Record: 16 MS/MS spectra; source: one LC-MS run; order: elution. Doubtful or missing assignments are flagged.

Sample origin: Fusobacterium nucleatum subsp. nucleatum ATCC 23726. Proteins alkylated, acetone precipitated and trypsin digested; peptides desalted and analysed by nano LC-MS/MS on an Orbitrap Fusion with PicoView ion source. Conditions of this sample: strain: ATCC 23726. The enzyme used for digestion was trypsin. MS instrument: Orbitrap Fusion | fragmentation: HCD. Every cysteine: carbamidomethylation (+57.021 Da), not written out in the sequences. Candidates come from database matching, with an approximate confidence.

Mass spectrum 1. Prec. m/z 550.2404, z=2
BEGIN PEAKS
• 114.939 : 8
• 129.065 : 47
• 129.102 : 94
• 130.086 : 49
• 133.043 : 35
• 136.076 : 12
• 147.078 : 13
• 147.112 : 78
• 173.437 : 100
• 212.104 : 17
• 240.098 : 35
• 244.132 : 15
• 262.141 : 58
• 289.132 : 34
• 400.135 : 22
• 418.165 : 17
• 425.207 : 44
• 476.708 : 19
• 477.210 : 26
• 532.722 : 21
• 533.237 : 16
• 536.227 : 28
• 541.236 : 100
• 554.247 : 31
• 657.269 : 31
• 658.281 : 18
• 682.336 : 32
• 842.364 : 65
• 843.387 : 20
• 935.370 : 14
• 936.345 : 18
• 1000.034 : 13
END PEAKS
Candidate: EQCKEYDK
ID confidence: 98%
PTMs: only the fixed ones
Calculated mass: 1098.4652 Da
Precursor mass error: +1.0 ppm
Species: Fusobacterium nucleatum
Precursor neutral mass: 1098.466 Da
Peak labels:
y1-H2O	129.102
y1-NH3	130.086
imm. C(cam)	133.043
imm. Y	136.076
y1	147.112
b2-H2O	240.098
y2-H2O	244.132
y2	262.141
CK internal	289.132
b3-H2O	400.135
y3	425.207
y7-H2O++	476.708
y7-NH3++	477.210
y4-H2O	536.227
precursor-H2O++	541.236
y4	554.247
b5-H2O	657.269
y5	682.336
y6	842.364
b7-H2O	935.370
b7-NH3	936.345

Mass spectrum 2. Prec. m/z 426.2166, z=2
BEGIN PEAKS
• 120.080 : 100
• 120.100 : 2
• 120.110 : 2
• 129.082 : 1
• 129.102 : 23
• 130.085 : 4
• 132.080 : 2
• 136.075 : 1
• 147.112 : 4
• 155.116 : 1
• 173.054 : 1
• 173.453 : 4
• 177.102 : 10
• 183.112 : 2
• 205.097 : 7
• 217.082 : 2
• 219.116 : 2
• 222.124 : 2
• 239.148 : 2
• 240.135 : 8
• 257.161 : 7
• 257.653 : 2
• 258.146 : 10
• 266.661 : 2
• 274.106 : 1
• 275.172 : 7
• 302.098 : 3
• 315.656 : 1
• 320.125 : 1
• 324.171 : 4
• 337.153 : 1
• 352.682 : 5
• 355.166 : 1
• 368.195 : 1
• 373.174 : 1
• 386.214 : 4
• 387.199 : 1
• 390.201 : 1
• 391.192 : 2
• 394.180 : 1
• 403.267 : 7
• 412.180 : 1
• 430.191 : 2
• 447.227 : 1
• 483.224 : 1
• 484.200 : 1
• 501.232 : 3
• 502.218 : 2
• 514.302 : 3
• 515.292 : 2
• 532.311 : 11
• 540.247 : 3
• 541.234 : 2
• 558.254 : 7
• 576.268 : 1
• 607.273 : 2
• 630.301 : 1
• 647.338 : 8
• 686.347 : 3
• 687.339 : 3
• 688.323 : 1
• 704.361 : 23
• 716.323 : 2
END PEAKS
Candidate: no peptide assigned
Precursor neutral mass: 850.419 Da

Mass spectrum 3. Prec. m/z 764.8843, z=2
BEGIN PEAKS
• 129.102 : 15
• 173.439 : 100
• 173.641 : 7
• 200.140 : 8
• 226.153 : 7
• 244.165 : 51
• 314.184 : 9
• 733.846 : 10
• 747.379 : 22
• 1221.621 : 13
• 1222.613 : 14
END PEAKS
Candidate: AKNIAM[+15.9949]HVAAM[+15.9949]DPK
ID confidence: 90%
PTMs: oxidation on M6 and oxidation on M11
Calculated mass: 1527.7538 Da
Precursor mass error: +0.2 ppm
Species: Fusobacterium nucleatum
Precursor neutral mass: 1527.754 Da
Peak labels:
y1-H2O	129.102
b2	200.140
y2	244.165
b3	314.184
y7	747.379

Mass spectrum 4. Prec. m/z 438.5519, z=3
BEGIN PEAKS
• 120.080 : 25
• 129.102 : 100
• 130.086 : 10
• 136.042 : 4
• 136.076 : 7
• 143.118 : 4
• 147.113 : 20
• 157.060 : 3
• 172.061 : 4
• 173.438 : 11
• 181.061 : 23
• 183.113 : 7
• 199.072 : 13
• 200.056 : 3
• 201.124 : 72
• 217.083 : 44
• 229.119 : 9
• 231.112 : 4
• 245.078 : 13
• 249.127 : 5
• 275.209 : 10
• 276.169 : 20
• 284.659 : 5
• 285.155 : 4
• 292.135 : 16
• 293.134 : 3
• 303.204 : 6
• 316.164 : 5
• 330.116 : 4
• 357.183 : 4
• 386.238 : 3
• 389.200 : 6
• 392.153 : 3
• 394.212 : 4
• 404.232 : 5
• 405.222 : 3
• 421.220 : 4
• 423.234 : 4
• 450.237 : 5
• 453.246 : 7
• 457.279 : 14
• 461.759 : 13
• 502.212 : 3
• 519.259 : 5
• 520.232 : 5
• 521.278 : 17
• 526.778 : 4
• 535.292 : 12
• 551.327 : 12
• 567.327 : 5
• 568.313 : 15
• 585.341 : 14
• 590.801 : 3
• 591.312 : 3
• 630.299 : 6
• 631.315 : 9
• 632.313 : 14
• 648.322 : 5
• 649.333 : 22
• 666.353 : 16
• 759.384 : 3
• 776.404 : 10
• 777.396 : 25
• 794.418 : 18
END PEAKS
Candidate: not identified
Precursor neutral mass: 1312.634 Da

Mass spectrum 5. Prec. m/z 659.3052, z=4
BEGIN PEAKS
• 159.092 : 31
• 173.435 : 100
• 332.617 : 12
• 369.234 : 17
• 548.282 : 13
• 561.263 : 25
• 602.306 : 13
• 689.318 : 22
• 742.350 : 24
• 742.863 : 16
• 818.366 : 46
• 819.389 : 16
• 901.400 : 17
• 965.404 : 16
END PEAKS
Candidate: KLKEVHEGQATM[+15.9949]DWM[+15.9949]EQEQER
ID confidence: 90%
PTMs: oxidation on M12 and oxidation on M15
Calculated mass: 2633.1850 Da
Precursor mass error: +2.5 ppm
Species: Fusobacterium nucleatum
Precursor neutral mass: 2633.192 Da
Peak labels:
imm. W	159.092
y4	561.263
y5	689.318
b13++	742.350
y6	818.366
y7-CH4SO	901.400
y7	965.404

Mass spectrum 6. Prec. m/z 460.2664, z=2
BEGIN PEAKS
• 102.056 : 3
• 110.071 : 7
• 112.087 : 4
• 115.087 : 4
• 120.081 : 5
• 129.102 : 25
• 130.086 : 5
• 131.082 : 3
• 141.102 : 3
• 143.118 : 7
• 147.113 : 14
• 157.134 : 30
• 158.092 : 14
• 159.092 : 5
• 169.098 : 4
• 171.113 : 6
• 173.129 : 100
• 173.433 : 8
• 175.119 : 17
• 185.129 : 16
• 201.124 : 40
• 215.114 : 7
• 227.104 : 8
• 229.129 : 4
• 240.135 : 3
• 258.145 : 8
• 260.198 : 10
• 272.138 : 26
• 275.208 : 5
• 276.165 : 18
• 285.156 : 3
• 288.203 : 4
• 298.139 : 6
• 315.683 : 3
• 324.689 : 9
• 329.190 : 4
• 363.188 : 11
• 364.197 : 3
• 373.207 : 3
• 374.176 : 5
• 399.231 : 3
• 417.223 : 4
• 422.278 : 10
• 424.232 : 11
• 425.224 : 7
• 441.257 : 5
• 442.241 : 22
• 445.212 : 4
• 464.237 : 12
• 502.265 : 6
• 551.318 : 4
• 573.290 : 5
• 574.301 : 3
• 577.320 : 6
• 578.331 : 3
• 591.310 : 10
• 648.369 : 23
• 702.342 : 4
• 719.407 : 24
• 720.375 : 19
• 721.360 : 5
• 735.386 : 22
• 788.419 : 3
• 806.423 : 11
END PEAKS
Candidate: SIAPEFKK
ID confidence: 90%
PTMs: none
Calculated mass: 918.5175 Da
Precursor mass error: +0.8 ppm
Species: Fusobacterium nucleatum
Precursor neutral mass: 918.518 Da
Peak labels:
imm. E	102.056
imm. F	120.081
y1-H2O	129.102
y1-NH3	130.086
y1	147.113
a2	173.129
b2	201.124
y2	275.208
y4++	276.165
APE internal	298.139
y5-H2O++	315.683
y5++	324.689
y3	422.278
PEFK internal	502.265
y4	551.318
y5	648.369
y6	719.407

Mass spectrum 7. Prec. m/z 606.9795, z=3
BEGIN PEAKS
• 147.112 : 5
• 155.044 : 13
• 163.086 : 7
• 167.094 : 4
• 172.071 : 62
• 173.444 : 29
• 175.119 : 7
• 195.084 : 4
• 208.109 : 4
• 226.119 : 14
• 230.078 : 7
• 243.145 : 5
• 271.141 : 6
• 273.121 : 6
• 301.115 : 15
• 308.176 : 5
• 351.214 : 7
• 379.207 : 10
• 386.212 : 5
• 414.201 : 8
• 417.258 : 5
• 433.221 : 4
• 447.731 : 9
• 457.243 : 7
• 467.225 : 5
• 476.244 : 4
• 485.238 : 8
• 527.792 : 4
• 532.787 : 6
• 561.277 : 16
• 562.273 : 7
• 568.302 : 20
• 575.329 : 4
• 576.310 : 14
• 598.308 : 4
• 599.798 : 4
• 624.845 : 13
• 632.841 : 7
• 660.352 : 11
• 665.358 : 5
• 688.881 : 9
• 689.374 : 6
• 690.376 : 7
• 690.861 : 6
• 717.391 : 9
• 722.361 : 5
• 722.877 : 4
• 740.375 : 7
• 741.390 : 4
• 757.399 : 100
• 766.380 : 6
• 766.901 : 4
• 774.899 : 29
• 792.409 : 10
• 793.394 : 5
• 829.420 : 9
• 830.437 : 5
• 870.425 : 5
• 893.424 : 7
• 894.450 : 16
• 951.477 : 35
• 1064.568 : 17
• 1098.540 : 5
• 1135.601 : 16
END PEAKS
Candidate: no reliable match
Precursor neutral mass: 1817.917 Da

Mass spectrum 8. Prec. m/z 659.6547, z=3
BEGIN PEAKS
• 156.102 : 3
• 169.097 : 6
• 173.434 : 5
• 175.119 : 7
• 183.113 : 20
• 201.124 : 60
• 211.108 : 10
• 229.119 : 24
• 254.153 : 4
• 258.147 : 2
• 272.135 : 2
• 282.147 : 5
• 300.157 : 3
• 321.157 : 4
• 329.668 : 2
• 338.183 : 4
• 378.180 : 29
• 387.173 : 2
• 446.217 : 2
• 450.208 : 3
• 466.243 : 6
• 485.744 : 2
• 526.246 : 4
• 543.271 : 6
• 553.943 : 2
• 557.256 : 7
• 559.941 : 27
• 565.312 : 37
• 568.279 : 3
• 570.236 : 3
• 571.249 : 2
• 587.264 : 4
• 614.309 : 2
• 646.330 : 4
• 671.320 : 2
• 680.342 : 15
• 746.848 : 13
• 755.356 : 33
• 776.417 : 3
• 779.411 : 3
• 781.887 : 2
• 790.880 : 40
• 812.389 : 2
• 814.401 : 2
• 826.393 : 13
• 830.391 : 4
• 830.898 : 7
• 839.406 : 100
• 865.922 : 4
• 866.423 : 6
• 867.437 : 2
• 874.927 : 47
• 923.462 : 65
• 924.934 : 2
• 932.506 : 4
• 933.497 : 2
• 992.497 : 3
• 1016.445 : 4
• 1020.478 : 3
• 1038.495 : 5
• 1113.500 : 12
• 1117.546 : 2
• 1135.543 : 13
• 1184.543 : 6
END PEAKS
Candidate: none found
Precursor neutral mass: 1975.942 Da

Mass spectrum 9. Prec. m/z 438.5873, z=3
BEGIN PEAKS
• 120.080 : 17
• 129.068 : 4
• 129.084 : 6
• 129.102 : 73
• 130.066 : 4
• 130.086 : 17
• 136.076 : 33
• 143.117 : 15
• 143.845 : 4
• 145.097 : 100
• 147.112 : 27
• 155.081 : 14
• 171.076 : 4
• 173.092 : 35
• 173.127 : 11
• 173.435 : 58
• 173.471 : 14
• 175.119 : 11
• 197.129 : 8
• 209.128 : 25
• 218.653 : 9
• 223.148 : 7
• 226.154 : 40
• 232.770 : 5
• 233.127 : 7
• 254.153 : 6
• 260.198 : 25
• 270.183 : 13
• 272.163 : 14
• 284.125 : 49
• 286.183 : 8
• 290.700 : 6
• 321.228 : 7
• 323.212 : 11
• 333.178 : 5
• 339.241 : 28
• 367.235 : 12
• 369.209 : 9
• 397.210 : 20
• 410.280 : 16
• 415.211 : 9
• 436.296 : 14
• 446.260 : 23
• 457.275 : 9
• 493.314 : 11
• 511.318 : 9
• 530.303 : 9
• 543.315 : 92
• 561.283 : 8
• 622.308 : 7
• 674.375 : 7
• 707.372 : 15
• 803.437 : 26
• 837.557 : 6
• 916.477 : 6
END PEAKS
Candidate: TAPKLPYPGELK
ID confidence: 90%
PTMs: none
Calculated mass: 1312.7391 Da
Precursor mass error: +0.7 ppm
Species: Fusobacterium nucleatum
Precursor neutral mass: 1312.740 Da
Peak labels:
y1-H2O	129.102
y1-NH3	130.086
imm. Y	136.076
a2	145.097
y1	147.112
b2-H2O	155.081
b2	173.092
PK internal	226.154
y2	260.198
y5++	272.163
PGE internal	284.125
PKL internal	339.241
PGEL internal	397.210
APKL internal	410.280
PKLP internal	436.296
y4	446.260
b5-H2O	493.314
b5	511.318
y5	543.315
y7	803.437

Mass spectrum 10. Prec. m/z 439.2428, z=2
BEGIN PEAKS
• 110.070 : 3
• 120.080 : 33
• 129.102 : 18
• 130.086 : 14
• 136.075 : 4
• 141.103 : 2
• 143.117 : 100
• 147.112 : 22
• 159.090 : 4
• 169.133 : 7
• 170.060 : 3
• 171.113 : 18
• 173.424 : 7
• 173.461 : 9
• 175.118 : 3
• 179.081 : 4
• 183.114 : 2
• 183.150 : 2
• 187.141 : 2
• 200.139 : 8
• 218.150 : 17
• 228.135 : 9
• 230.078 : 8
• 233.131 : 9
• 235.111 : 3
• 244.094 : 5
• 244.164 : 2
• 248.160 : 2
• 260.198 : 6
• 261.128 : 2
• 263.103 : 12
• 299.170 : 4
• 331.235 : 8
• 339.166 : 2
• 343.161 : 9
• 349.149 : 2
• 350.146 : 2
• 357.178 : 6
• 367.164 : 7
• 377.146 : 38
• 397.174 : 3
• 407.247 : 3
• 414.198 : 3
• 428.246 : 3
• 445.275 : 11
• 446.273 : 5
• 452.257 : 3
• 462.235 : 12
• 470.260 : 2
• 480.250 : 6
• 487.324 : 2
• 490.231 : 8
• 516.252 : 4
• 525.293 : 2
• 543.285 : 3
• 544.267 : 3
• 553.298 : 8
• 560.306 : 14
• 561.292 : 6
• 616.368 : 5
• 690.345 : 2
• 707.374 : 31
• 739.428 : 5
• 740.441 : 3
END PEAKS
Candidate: AVFDNLAK
ID confidence: 95%
PTMs: none
Calculated mass: 876.4705 Da
Precursor mass error: +0.6 ppm
Species: Fusobacterium nucleatum
Precursor neutral mass: 876.471 Da
Peak labels:
imm. F	120.080
y1-H2O	129.102
y1-NH3	130.086
a2	143.117
y1	147.112
b2	171.113
y2-H2O	200.139
y2	218.150
NL internal	228.135
DN internal	230.078
FD internal	263.103
NLA internal	299.170
y3	331.235
DNL internal	343.161
FDN internal	377.146
DNLA internal	414.198
y4-NH3	428.246
y4	445.275
FDNL internal	490.231
y5-NH3	543.285
y5	560.306
y6-NH3	690.345
y6	707.374

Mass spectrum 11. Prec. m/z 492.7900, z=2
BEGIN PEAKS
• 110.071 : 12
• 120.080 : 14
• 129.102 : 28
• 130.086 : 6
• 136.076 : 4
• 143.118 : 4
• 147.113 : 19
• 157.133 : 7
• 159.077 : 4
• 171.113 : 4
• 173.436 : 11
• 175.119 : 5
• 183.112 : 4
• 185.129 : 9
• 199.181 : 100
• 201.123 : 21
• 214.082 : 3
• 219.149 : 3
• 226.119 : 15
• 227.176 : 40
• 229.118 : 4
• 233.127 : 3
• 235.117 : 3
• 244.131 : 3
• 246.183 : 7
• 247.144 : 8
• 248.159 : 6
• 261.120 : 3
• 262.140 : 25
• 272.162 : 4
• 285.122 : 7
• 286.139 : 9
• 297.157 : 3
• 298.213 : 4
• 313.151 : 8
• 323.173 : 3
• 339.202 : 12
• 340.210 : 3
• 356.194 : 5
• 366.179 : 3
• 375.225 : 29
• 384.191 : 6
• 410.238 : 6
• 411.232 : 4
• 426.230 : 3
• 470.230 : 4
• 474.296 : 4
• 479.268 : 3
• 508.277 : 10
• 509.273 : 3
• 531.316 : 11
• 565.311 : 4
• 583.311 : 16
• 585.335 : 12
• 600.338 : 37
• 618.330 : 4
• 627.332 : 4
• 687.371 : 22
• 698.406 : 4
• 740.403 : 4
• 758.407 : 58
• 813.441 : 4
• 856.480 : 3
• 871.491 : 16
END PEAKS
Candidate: ILEEKAPGK
ID confidence: 25%
Precursor neutral mass: 983.565 Da
Peak labels:
y1-H2O	129.102
y1-NH3	130.086
y1	147.113
a2	199.181
APG internal	226.119
b2	227.176
b8-NH3++	411.232
y7-H2O	740.403
y7	758.407
y8	871.491

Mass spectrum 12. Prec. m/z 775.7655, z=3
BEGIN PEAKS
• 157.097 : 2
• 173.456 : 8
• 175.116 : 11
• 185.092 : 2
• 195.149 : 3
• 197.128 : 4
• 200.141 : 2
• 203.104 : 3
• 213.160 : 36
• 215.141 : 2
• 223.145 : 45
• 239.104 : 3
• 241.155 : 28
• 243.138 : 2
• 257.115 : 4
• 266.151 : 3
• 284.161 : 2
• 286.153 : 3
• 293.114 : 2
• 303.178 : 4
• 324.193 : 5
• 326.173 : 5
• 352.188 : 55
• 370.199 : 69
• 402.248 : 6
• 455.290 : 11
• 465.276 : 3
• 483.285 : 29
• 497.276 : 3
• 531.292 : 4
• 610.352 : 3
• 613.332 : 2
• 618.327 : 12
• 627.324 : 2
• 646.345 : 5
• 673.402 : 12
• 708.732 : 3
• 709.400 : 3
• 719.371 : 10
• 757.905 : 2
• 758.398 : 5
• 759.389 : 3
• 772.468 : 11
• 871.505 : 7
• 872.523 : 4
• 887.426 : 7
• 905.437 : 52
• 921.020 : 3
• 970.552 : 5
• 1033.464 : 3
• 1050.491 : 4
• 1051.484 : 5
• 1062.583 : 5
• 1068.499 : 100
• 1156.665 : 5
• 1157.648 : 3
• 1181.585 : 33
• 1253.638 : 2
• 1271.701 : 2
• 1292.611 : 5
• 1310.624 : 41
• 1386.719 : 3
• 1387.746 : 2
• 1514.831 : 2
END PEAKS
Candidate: TTPSVVNIKDNGEVVVGEIAKR
ID confidence: 50%
Precursor neutral mass: 2324.275 Da
Peak labels:
y1	175.116
b2-H2O	185.092
b2	203.104
y6	673.402
b14-NH3++	719.371
y7	772.468
y11	1156.665

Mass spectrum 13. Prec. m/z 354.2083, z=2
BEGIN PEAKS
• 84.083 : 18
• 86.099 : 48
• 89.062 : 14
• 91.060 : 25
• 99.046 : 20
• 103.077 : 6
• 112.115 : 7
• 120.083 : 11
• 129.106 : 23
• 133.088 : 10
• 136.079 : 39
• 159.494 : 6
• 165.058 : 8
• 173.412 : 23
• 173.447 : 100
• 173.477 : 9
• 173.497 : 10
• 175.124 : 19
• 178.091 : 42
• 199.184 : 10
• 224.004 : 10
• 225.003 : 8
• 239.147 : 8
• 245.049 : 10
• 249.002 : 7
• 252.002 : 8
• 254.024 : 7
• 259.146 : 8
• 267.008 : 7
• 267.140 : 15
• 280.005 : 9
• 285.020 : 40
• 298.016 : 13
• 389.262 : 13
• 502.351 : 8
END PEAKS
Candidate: no confident match
Precursor neutral mass: 706.402 Da

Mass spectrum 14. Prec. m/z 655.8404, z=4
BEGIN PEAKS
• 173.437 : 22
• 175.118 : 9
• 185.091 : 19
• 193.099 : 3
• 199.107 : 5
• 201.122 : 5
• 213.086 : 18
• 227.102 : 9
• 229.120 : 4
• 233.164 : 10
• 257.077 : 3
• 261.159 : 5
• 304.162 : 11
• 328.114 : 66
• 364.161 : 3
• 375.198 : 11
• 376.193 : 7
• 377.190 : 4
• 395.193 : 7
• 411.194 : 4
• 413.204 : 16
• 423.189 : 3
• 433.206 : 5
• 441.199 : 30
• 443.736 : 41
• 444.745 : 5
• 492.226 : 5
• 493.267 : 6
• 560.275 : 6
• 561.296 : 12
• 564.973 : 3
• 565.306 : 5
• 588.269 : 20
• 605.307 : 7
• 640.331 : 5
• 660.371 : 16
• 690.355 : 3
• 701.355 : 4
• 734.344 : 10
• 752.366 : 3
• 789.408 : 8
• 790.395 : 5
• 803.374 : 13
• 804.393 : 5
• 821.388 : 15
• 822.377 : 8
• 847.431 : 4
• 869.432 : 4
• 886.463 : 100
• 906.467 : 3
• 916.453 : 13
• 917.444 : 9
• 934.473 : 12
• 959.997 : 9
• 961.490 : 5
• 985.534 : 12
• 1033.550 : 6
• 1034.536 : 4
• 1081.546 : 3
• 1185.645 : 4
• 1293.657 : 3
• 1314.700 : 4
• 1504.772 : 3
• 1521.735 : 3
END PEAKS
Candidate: ADDLFLPEHQLENIVPEVKEER
ID confidence: 90%
PTMs: none
Calculated mass: 2619.3180 Da
Precursor mass error: +5.5 ppm
Species: Fusobacterium nucleatum
Precursor neutral mass: 2619.332 Da
Peak labels:
y1	175.118
y2	304.162
PEH internal	364.161
y3	433.206
y7++	443.736
y8++	493.267
y4	561.296
PEHQL internal	605.307
b11++	640.331
y5	660.371
PEHQLE internal	734.344
y6	789.408
y7-NH3	869.432
y7	886.463
b16++	916.453
y8	985.534

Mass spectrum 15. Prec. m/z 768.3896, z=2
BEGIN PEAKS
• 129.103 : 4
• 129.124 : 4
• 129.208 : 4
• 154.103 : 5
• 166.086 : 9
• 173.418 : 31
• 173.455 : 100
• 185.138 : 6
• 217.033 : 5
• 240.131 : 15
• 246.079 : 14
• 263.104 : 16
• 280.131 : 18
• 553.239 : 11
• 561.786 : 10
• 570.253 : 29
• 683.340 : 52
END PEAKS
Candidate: no reliable match
Precursor neutral mass: 1534.765 Da

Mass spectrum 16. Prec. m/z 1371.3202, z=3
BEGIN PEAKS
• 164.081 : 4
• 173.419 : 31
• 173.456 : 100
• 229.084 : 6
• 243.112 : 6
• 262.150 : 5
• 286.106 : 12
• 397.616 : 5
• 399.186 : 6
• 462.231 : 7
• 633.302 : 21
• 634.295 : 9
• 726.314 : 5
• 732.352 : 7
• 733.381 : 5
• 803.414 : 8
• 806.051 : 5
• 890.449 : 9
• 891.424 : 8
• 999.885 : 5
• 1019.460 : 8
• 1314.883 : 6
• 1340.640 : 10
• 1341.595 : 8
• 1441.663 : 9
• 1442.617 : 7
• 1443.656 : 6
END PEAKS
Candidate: no reliable match
Precursor neutral mass: 4110.939 Da